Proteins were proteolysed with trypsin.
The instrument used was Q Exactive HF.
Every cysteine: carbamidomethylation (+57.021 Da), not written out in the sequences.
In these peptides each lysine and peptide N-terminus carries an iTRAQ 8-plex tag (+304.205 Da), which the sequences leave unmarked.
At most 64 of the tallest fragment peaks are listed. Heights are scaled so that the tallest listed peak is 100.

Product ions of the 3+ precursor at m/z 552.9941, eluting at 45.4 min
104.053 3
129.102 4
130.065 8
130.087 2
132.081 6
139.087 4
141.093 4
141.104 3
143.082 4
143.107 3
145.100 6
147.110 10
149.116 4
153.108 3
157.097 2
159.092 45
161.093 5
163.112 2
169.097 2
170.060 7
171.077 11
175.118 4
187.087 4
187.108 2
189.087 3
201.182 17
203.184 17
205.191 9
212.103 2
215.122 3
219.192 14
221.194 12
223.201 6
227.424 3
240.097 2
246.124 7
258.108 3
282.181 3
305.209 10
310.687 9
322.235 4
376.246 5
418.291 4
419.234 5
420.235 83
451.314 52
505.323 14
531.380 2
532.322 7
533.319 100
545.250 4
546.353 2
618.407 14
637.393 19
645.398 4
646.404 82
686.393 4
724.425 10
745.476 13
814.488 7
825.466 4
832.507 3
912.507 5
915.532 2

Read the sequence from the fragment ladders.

With a charge of 3+, the precursor at m/z 552.9941 amounts to 1655.960 Da as a neutral molecule.

y fragments, read from the C-terminus, starting with one water and one proton (19.018):
y1 451.314: +432.296 = K(+304.21)
y2 637.393: +186.079 = W
y3 724.425: +87.032 = S
y4 825.466: +101.041 = T
y5 912.507: +87.041 = S
Last y ion to whole peptide (MH+): 744.46 = an unassigned stretch

Series: b; read from: N-terminus; start: a proton (1.007):
b1 420.235: +419.228 = D with the terminal +304.21
b2 533.319: +113.084 = L/I
b3 646.404: +113.085 = L/I
b4 745.476: +99.072 = V
b5 832.507: +87.031 = S

DLLVSTSWK, calculated mass 1655.971 Da, is the peptide that was matched. Telling L from I takes more than these masses.

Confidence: 99%
What each peak is: 533.319 b2; 420.235 b1; 646.404 b3; 451.314 y1; 159.092 imm W; 637.393 y2; 618.407 a3; 505.323 a2; 745.476 b4; 171.077 int. ST-H2O; 724.425 y3; 305.209 tag ion; 310.687 y2-NH3++; 814.488 b5-H2O; 161.093 int. ST-CO; 912.507 y5; 825.466 y4; 189.087 int. ST; 832.507 b5; 187.108 int. VS; 169.097 int. VS-H2O; 915.532 b6-H2O